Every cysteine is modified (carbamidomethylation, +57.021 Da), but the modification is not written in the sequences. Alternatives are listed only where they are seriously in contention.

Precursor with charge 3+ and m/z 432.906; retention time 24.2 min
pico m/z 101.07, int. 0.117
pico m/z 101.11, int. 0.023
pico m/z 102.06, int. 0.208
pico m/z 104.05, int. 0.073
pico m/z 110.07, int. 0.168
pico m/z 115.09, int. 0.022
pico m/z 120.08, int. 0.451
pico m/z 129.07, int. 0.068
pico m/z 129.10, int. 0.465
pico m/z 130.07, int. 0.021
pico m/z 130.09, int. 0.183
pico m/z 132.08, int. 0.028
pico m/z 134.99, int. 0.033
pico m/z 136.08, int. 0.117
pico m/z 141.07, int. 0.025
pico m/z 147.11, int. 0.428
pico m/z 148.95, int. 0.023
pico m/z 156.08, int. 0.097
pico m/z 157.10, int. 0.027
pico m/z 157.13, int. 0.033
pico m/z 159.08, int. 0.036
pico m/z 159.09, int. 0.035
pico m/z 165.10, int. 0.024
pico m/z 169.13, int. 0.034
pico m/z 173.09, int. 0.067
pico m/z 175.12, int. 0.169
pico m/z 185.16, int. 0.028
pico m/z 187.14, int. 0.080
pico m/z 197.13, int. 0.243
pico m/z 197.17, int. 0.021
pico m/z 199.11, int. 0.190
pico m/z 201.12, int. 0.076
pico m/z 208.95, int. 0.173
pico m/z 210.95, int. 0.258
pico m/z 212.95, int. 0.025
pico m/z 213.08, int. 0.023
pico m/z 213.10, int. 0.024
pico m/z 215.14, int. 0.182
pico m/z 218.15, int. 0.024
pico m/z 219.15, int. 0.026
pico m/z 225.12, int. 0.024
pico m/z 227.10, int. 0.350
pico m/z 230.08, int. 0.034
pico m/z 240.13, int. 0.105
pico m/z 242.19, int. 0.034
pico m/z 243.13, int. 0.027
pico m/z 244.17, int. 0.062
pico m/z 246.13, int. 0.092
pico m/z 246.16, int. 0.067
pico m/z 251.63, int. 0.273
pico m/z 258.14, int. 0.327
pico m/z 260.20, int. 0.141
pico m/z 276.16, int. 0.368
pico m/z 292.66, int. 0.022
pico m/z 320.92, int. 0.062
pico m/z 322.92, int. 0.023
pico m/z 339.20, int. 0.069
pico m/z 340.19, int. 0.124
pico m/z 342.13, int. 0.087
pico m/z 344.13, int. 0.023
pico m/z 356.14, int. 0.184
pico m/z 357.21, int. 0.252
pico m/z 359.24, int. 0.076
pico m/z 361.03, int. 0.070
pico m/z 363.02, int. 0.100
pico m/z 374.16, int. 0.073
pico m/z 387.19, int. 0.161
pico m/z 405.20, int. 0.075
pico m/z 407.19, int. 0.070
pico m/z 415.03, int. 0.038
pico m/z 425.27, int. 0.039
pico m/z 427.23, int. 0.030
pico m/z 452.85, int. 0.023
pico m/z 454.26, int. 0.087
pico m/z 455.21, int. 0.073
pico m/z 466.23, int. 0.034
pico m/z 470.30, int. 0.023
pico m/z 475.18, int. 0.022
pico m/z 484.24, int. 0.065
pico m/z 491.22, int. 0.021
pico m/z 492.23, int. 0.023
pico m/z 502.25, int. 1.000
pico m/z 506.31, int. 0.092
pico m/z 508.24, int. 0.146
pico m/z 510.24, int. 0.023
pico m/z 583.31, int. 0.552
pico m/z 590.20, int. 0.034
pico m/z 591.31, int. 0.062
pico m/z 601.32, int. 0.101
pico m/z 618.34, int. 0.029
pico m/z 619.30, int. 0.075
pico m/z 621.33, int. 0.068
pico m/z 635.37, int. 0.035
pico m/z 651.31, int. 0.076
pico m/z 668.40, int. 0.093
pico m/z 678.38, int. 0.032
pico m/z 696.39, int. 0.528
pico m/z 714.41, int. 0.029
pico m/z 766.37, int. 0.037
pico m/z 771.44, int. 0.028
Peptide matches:
#1 KLDPEIVPEEK (99%)
Formula: C58H97N13O20
Calculated mass: 1295.6973 Da
Explained intensity: 61%
Cleavages seen: 9 of 10
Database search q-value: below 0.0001
Source protein: mRNA cap guanine-N(7) methyltransferase (RNMT, O43148)
Protein positions: 83-93
Species: Homo sapiens
Observed mass: 1295.696 Da
Ions assigned: {"502.25": "y4", "583.31": "b5", "696.39": "b6", "129.10": "y1-H2O", "147.11": "y1", "276.16": "y2", "227.10": "internal-PE", "258.14": "y2-H2O", "251.63": "y4²⁺", "357.21": "b3", "197.13": "internal-VP", "102.06": "imm(E)", "199.11": "internal-PE-CO", "356.14": "internal-PEE", "130.09": "y1-NH3", "215.14": "internal-EI-CO", "387.19": "y3-H2O", "340.19": "b3-NH3", "601.32": "y5", "668.40": "a6", "342.13": "internal-DPE", "454.26": "b4", "405.20": "y3", "455.21": "internal-LDPE", "339.20": "b3-H2O", "484.24": "y4-H2O", "169.13": "internal-VP-CO", "242.19": "b2", "678.38": "b6-H2O", "714.41": "y6", "243.13": "internal-EI", "225.12": "internal-EI-H2O", "101.11": "a1"}

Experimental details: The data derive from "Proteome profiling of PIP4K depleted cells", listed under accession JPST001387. Sample source (organism): Homo sapiens. Experimental condition: strain: U2OS; material: cells. Proteins were cut into peptides with trypsin. Acquisition instrument: Q Exactive.